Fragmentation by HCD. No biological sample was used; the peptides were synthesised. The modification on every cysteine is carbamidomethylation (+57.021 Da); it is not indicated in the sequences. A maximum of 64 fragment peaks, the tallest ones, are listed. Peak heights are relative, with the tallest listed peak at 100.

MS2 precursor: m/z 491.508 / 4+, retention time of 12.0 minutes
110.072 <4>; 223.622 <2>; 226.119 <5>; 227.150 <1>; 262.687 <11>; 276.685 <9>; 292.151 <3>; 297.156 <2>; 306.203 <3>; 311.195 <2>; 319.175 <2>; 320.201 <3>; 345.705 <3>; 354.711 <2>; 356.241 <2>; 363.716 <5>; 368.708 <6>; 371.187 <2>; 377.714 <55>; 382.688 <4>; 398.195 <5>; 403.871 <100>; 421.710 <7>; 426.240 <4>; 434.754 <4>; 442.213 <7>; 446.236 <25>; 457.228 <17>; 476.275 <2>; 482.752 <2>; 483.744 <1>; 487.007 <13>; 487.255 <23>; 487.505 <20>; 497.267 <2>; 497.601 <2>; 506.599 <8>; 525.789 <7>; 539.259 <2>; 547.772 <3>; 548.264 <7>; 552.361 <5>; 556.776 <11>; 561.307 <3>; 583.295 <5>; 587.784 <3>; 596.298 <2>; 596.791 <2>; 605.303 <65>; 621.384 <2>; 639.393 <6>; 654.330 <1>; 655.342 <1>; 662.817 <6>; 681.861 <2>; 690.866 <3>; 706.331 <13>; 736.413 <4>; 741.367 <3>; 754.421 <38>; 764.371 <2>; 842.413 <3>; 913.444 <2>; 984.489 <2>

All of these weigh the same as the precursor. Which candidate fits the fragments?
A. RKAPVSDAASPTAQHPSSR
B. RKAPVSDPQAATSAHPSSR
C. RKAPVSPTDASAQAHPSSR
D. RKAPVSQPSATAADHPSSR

B, namely RKAPVSDPQAATSAHPSSR. Counting the matched b and y ions gives 19 for A, 32 for B, 17 for C and 16 for D.

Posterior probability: 99%
Annotation: H immonium = 110.07, y4²⁺ = 223.62, internal-PQ = 226.12, b4²⁺ = 227.15, b5²⁺ = 276.69, y5²⁺ = 292.15, internal-PQA = 297.16, b6-H2O²⁺ = 311.20, b6²⁺ = 320.20, b3 = 356.24, b7-H2O²⁺ = 368.71, y7²⁺ = 371.19, b7²⁺ = 377.71, y12³⁺ = 403.87, y8²⁺ = 421.71, b8²⁺ = 426.24, y13³⁺ = 442.21, y4 = 446.24, y9²⁺ = 457.23, y10-H2O²⁺ = 483.74, parent-H2O⁴⁺ = 487.01, parent-NH3⁴⁺ = 487.26, parent-NH3⁴⁺ 13C = 487.51, b15³⁺ = 506.60, b10²⁺ = 525.79, y11-H2O²⁺ = 547.77, y11-NH3²⁺ = 548.26, b5 = 552.36, y11²⁺ = 556.78, b11²⁺ = 561.31, y5 = 583.30, y12-H2O²⁺ = 596.30, y12-NH3²⁺ = 596.79, y12²⁺ = 605.30, b6-H2O = 621.38, b6 = 639.39, y6 = 654.33, b13²⁺ = 655.34, y13²⁺ = 662.82, b14-H2O²⁺ = 681.86, b14²⁺ = 690.87, y14²⁺ = 706.33, b7-H2O = 736.41, y7 = 741.37, b7 = 754.42, y8 = 842.41, y9 = 913.44, y10 = 984.49